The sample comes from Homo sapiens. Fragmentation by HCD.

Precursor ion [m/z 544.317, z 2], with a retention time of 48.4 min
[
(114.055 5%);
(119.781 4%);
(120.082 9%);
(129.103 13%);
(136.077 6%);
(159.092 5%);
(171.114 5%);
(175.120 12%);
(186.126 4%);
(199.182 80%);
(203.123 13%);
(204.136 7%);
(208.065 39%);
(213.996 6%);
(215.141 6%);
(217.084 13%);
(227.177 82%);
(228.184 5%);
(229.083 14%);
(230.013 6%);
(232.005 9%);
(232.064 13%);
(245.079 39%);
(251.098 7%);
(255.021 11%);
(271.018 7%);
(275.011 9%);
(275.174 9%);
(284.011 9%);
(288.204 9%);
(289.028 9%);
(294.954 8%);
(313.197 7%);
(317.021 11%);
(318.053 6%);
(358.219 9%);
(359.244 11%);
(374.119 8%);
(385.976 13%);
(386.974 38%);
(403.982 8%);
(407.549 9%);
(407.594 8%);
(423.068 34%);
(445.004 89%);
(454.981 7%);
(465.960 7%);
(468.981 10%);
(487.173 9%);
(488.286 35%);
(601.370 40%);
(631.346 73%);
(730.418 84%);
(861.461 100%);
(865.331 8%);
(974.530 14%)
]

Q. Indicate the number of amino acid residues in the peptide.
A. Residues: 9.

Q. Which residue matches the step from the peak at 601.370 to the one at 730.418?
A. Measured gap 129.048 versus residue mass 129.043: a match to glutamate (E).

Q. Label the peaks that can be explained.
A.
175.12  y1
288.20  y2
359.24  y3
488.29  y4
601.37  y5
730.42  y6
861.46  y7
974.53  y8
227.18  b2
358.22  b3
199.18  a2

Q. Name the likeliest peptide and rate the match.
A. LLMEIQ[Deamidated]ALR, probability 99%

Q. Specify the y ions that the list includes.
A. y1, y2, y3, y4, y5, y6, y7 and y8.

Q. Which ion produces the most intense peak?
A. That peak, m/z 861.461, is y7: the last 7 residues (MEIQALR), charge 1+.

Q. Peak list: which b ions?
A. b2 and b3.